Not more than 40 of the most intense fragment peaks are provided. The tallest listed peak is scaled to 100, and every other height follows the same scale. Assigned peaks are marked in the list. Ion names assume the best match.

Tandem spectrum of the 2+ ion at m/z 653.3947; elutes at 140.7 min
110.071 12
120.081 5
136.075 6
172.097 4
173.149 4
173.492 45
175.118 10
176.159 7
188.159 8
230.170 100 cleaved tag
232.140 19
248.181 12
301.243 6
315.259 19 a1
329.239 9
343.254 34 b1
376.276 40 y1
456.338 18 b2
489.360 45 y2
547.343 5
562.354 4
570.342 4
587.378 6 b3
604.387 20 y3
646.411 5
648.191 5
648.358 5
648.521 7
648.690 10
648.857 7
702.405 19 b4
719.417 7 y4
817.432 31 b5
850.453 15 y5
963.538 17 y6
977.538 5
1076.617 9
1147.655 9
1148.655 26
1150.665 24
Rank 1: [TMT6plex]-LLMDDLK[TMT6plex] - near certain, 99%
Modifications: a TMT 6/10/11-plex tag on the N-terminus and a TMT 6/10/11-plex tag on K7
Bond coverage: 6 of 6
Organism: Sus scrofa
Measured neutral mass: 1304.775 Da
Residues whose order the peaks leave open: none

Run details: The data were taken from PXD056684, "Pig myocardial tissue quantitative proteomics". Taxonomy: Sus scrofa domesticus. Proteolytic enzyme: trypsin. Instrument: Orbitrap Fusion (fragmentation by HCD).